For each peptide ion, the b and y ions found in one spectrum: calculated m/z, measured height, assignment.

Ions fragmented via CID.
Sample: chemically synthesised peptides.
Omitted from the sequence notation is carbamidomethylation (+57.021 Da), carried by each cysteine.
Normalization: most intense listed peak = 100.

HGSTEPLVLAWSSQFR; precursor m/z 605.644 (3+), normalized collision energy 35
(175.119 3) = y1+
(305.135 3) = b6++
(322.187 55) = y2+
(361.677 4) = b7++
(405.698 15) = y6++
(411.211 34) = b8++
(441.217 8) = y7++
(450.246 22) = y3+
(467.753 100) = b9++
(497.759 17) = y8++
(503.272 90) = b10++
(512.210 7) = b5+
(537.278 55) = y4+
(547.293 6) = y9++
(596.311 70) = b11++
(624.310 50) = y5+
(639.828 51) = b12++
(652.362 2) = y11++
(683.344 9) = b13++
(722.347 14) = b7+
(747.373 63) = b14++
(810.389 83) = y6+
(821.415 96) = b8+
(839.433 3) = y15++
(881.426 23) = y7+
(934.499 20) = b9+
(994.510 9) = y8+
(1005.536 37) = b10+
(1191.616 5) = b11+

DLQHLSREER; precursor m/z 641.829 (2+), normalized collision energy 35
(304.162 27) = y2+
(433.204 3) = y3+
(463.744 4) = y7++
(494.236 4) = b4+
(527.773 6) = y8++
(554.773 2) = b9++
(584.315 100) = y9++
(589.305 2) = y4+
(607.320 5) = b5+
(676.337 2) = y5+
(694.352 1) = b6+
(789.421 1) = y6+
(850.453 2) = b7+
(979.496 33) = b8+
(1108.538 13) = b9+

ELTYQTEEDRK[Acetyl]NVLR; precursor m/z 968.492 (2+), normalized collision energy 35
(288.203 1) = y2+
(344.182 2) = b3+
(387.271 3) = y3+
(471.778 4) = y7++
(501.314 8) = y4+
(507.245 1) = b4+
(536.299 9) = y8++
(600.820 2) = y9++
(633.286 1) = b10++
(635.304 4) = b5+
(651.344 8) = y10++
(671.420 39) = y5+
(715.373 4) = y11++
(718.339 9) = b11++
(736.351 2) = b6+
(775.360 2) = b12++
(796.905 9) = y12++
(824.894 7) = b13++
(827.521 100) = y6+
(847.429 11) = y13++
(865.394 3) = b7+
(881.436 2) = b14++
(903.971 63) = y14++
(942.548 13) = y7+
(994.436 3) = b8+
(1071.591 6) = y8+
(1109.463 13) = b9+
(1265.564 9) = b10+
(1301.681 3) = y10+
(1435.670 6) = b11+
(1549.713 5) = b12+
(1648.781 7) = b13+
(1761.865 26) = b14+

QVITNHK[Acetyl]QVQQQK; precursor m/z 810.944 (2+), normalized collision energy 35
(275.171 15) = y2+
(341.218 11) = b3+
(347.188 3) = b6++
(403.230 16) = y3+
(432.240 6) = b7++
(442.266 5) = b4+
(464.764 2) = y7++
(496.270 17) = b8++
(531.289 59) = y4+
(533.294 17) = y8++
(545.804 5) = b9++
(556.309 3) = b5+
(590.315 28) = y9++
(609.833 5) = b10++
(630.357 47) = y5+
(640.839 80) = y10++
(673.862 17) = b11++
(693.368 18) = b6+
(697.381 100) = y11++
(737.892 35) = b12++
(746.915 60) = y12++
(758.416 47) = y6+
(863.473 18) = b7+
(928.521 74) = y7+
(991.532 24) = b8+
(1065.580 84) = y8+
(1090.600 48) = b9+
(1179.623 36) = y9+
(1218.659 36) = b10+
(1280.671 52) = y10+
(1346.718 14) = b11+
(1393.755 12) = y11+
(1474.776 5) = b12+

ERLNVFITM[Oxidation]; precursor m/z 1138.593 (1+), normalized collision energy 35
(399.235 1) = b3+
(513.278 9) = b4+
(527.253 4) = y4+
(612.346 13) = b5+
(740.365 1) = y6+
(759.415 11) = b6+
(853.449 3) = y7+
(872.499 24) = b7+
(973.547 100) = b8+
(1009.550 91) = y8+

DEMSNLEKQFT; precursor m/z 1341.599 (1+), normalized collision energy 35
(523.287 15) = y4+
(577.192 1) = b5+
(652.330 9) = y5+
(690.276 20) = b6+
(765.414 5) = y6+
(819.319 20) = b7+
(879.457 5) = y7+
(947.414 9) = b8+
(966.489 7) = y8+
(1075.472 100) = b9+
(1097.530 16) = y9+
(1222.541 93) = b10+
(1226.572 26) = y10+

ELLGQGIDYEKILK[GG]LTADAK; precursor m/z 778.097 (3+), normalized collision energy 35
(218.150 1) = y2+
(243.134 5) = b2+
(333.177 3) = y3+
(356.218 5) = b3+
(404.214 6) = y4+
(413.239 2) = b4+
(430.745 4) = y7++
(487.287 5) = y8++
(505.262 12) = y5+
(541.298 3) = b5+
(543.830 2) = y9++
(598.320 2) = b6+
(607.877 4) = y10++
(618.346 18) = y6+
(672.398 6) = y11++
(680.361 2) = b12++
(711.404 4) = b7+
(736.903 2) = b13++
(753.930 18) = y12++
(811.443 26) = y13++
(826.430 2) = b8+
(857.972 4) = b14++
(860.484 16) = y7+
(867.985 9) = y14++
(896.496 88) = y15++
(914.514 2) = b15++
(960.525 18) = y16++
(965.038 2) = b16++
(973.568 7) = y8+
(989.494 100) = b9+
(1000.557 3) = b17++
(1045.578 32) = y18++
(1058.070 18) = b18++
(1086.652 2) = y9+
(1093.589 2) = b19++
(1102.120 2) = y19++
(1118.536 2) = b10+
(1246.631 1) = b11+
(1343.789 1) = y11+
(1359.715 1) = b12+
(1472.800 2) = b13+

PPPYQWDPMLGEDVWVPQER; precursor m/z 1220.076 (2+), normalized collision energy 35
(455.229 2) = b4+
(529.273 28) = y4+
(583.287 3) = b5+
(628.341 6) = y5+
(769.367 4) = b6+
(814.421 7) = y6+
(884.394 79) = b7+
(913.489 33) = y7+
(1028.516 9) = y8+
(1112.487 2) = b9+
(1123.023 6) = y18++
(1157.559 3) = y9+
(1171.549 46) = y19++
(1327.664 4) = y11+
(1411.635 2) = b12+
(1458.705 1) = y12+
(1526.662 12) = b13+
(1555.757 100) = y13+
(1625.730 2) = b14+
(1670.784 7) = y14+
(1811.810 2) = b15+
(1856.864 4) = y15+
(1910.878 8) = b16+

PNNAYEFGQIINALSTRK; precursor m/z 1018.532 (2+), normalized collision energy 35
(303.214 1) = y2+
(326.146 9) = b3+
(397.183 17) = b4+
(404.262 5) = y3+
(491.294 33) = y4+
(508.317 9) = y9++
(560.246 11) = b5+
(572.346 1) = y10++
(600.857 2) = y11++
(604.378 23) = y5+
(674.391 3) = y12++
(675.415 29) = y6+
(689.289 15) = b6+
(738.912 5) = y13++
(789.458 73) = y7+
(820.444 14) = y14++
(836.357 15) = b7+
(855.962 6) = y15++
(893.379 6) = b8+
(902.542 67) = y8+
(912.984 27) = y16++
(945.479 17) = b17++
(970.005 13) = y17++
(1021.437 4) = b9+
(1134.521 21) = b10+
(1143.684 22) = y10+
(1200.706 100) = y11+
(1247.605 15) = b11+
(1347.774 97) = y12+
(1361.648 8) = b12+
(1432.686 13) = b13+
(1476.817 61) = y13+
(1545.770 10) = b14+
(1632.802 3) = b15+
(1639.880 35) = y14+
(1710.917 7) = y15+
(1824.960 3) = y16+

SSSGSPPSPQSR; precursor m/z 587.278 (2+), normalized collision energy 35
(262.103 2) = b3+
(319.125 1) = b4+
(336.177 1) = y6++
(384.704 58) = y7++
(406.157 19) = b5+
(428.220 1) = y8++
(487.262 12) = y4+
(503.210 2) = b6+
(574.294 2) = y5+
(671.347 9) = y6+
(687.294 7) = b8+
(768.400 100) = y7+
(855.432 4) = y8+
(912.453 5) = y9+
(999.485 2) = y10+

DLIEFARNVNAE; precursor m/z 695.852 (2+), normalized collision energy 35
(219.098 6) = y2+
(229.118 5) = b2+
(333.140 16) = y3+
(342.202 7) = b3+
(432.209 3) = y4+
(460.733 2) = y8++
(471.245 8) = b4+
(480.251 2) = b8++
(525.254 2) = y9++
(529.785 13) = b9++
(546.252 8) = y5+
(581.796 10) = y10++
(586.807 21) = b10++
(618.313 9) = b5+
(622.325 100) = b11++
(638.338 10) = y11++
(702.353 11) = y6+
(773.390 13) = y7+
(845.452 16) = b7+
(920.458 17) = y8+
(959.495 9) = b8+
(1049.501 18) = y9+
(1058.563 67) = b9+
(1162.585 1) = y10+
(1172.606 36) = b10+
(1243.643 7) = b11+

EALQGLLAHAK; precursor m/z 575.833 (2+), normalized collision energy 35
(201.087 7) = b2+
(218.150 6) = y2+
(314.171 7) = b3+
(355.209 13) = y3+
(419.251 9) = y8++
(426.246 30) = y4+
(442.230 6) = b4+
(467.261 2) = b9++
(475.793 33) = y9++
(499.251 4) = b5+
(502.780 5) = b10++
(511.311 11) = y10++
(539.330 37) = y5+
(612.335 6) = b6+
(652.414 13) = y6+
(709.436 100) = y7+
(725.419 6) = b7+
(796.456 5) = b8+
(837.494 32) = y8+
(933.515 9) = b9+
(950.578 8) = y9+
(1004.552 6) = b10+